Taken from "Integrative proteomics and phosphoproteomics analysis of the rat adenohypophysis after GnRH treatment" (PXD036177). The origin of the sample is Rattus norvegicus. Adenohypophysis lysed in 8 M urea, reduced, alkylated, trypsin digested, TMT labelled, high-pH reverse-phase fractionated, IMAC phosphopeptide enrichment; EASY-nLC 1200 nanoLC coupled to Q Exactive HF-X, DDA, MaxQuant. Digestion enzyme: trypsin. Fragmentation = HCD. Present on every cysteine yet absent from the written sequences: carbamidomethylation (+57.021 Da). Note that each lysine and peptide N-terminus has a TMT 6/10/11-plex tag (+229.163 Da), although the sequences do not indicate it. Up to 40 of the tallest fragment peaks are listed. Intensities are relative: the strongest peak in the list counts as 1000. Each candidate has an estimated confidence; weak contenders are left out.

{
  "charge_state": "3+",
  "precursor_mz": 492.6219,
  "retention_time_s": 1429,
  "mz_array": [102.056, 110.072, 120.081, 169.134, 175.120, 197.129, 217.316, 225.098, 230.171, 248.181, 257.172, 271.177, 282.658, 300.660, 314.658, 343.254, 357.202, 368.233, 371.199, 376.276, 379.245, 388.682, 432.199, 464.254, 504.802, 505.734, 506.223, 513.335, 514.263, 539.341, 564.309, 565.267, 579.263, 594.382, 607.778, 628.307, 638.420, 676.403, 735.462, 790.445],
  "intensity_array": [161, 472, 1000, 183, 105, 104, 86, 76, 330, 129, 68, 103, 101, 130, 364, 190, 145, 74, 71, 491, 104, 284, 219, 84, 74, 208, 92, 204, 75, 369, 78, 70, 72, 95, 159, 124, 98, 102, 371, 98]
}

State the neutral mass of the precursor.
1474.844 Da; that is (m/z − 1.00728) times 3.

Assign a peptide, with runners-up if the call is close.
M(ox)HNIPVYK, probability 99%

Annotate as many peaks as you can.
376.28 is y1, 539.34 is y2, 735.46 is y4, 368.23 is y4++, 514.26 is b2, 628.31 is b3, 314.66 is b3++, 371.20 is b4++, 564.31 is b3-CH4SO, 110.07 is imm(H), 230.17 is tag ion

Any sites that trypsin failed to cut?
Missed cleavages: none.

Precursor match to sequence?
By calculation the m/z is 492.6197, which means an error of +4.5 ppm.